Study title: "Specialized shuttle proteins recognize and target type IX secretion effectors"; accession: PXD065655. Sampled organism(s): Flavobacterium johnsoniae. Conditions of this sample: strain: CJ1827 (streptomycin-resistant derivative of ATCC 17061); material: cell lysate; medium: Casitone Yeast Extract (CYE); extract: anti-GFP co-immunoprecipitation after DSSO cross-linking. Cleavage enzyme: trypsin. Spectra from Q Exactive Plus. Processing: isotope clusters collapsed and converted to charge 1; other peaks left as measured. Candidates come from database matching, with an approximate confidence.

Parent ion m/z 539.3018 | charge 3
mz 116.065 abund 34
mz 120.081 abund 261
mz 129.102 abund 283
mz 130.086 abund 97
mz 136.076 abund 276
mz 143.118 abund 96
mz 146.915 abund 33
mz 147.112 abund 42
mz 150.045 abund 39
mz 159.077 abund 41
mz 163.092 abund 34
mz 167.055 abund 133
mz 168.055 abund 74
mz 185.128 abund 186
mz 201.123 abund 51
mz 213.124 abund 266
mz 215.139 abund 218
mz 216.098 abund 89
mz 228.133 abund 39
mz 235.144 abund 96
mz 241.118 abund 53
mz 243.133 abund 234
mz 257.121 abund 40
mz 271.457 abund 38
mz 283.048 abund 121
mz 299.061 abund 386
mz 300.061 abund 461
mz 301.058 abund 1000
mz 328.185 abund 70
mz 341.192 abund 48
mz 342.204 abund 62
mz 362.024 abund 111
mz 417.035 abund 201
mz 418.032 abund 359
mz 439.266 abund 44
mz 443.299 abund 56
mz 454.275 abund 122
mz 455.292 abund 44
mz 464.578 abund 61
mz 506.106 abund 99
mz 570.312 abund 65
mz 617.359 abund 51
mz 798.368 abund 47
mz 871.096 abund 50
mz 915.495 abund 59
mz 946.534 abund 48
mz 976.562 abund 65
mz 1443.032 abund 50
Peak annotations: 147.112 [y1+] | 617.359 [y5+] | 243.133 [b2+] | 342.204 [b3+] | 570.312 [b5+] | 129.102 [y1-H2O+] | 130.086 [y1-NH3+] | 915.495 [y8-H2O+] | 215.139 [a2+]
Sequence: LEVIDINTTQQTIK [90%]
PTMs: none; Formula: C70H122N18O25; Calculated monoisotopic mass: 1614.8829 Da; Precursor mass error: +0.4 ppm; Source protein: SprC (sprC, A1E5U3); Taxon: Flavobacterium johnsoniae; Order not fixed by the main ion series: L1-E2, I4-D5, I6-T9, Q10-I13